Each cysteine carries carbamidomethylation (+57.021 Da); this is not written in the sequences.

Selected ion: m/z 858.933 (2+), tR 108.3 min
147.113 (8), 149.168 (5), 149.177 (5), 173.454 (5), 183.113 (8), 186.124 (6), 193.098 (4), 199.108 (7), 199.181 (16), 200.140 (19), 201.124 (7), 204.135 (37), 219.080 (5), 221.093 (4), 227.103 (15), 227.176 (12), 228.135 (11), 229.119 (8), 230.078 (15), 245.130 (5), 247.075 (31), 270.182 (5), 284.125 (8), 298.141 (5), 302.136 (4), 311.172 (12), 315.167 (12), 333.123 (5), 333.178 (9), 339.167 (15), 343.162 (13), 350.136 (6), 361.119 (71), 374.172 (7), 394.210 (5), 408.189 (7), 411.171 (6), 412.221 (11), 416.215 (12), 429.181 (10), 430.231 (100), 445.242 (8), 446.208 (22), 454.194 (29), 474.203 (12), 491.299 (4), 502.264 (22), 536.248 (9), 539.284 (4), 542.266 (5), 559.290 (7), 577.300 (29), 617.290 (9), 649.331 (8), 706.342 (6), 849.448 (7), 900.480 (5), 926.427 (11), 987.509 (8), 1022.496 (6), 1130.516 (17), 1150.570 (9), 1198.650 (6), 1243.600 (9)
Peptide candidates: {"(pyro)-QNIDIYSGLLDGPNSK": "fairly confident, 90%"}
Formula: C75H117N19O27 | Monoisotopic mass: 1715.8366 Da | Share of listed intensity explained: 15% | Backbone bonds with an ion: 9 of 15 | Protein: Penicillin-binding protein, 1A family (HMPREF0397_2079, D5RFU4) | Order taken from the database: Q1-I3, G8-L10, P13-S15
Explained peaks: 147.113 [y(1)], 445.242 [y(4)], 502.264 [y(5)], 617.290 [y(6)], 900.480 [y(9)], 987.509 [y(10)], 1150.570 [y(11)], 339.167 [b(3)], 454.194 [b(4)], 311.172 [a(3)]
Probably mixed in: MDNILGFGYEFPEGK, charge 2, m/z 858.90; its peaks: 204.135 [y(2)], 247.075 [b(2)], 333.178 [y(3)], 361.119 [b(3)], 430.231 [y(4)], 474.203 [b(4)], 577.300 [y(5)], 706.342 [y(6)], 926.427 [y(8)], 1130.516 [y(10)], 1243.600 [y(11)]

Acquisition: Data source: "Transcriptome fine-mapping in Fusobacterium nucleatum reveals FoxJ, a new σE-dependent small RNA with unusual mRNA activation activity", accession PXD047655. Source species: Fusobacterium nucleatum subsp. nucleatum ATCC 23726. Experimental condition: strain: ATCC 23726; material: cells; genome: NZ_CP028109.1. Proteolytic enzyme: trypsin. Instrument: Orbitrap Fusion (fragmentation by HCD).